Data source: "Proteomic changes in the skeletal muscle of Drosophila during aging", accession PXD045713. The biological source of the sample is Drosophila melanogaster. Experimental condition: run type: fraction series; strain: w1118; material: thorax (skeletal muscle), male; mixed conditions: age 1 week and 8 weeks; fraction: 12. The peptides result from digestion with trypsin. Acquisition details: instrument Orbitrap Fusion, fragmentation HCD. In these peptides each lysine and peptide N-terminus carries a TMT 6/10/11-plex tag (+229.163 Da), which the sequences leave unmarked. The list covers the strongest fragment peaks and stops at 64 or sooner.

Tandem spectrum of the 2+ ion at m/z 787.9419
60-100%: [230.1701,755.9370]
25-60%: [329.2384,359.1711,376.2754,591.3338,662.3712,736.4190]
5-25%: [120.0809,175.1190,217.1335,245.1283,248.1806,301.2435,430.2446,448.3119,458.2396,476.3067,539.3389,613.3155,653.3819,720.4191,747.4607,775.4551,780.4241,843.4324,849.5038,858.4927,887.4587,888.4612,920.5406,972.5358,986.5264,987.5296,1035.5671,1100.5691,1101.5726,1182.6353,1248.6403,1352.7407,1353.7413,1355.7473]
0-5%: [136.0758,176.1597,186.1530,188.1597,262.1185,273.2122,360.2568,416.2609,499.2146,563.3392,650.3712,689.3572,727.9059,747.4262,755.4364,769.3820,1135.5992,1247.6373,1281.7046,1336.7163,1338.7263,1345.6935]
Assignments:
120.08	imm(F)
136.08	imm(Y)
230.17	intact tag
301.24	a1
329.24	b1
376.28	y1
448.31	a2
476.31	b2
539.34	y2
563.34	a3
591.33	b3
653.38	y3
662.37	b4
736.42	y4-CH4SO
747.46	a5
755.94	parent-CH4SO^2+
775.46	b5
849.50	y5-CH4SO
858.49	b6-CH4SO
920.54	y6-CH4SO
972.54	b7-CH4SO
1035.57	y7-CH4SO
1135.60	b8-CH4SO
1182.64	y8-CH4SO
Interpretation: VFDAIM(+15.99)NYK (very likely, 90%)
Modified residues: oxidation on M6
Elemental formula: C67[13C]8H117N13[15N]2O19S
Precursor error: +7.1 ppm
Matched intensity: 64%
Backbone bonds with an ion: 8 of 8
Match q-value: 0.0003
Protein match: Eukaryotic translation elongation factor 2 (eEF2, P13060)
Residues: 286-294
Species: Drosophila melanogaster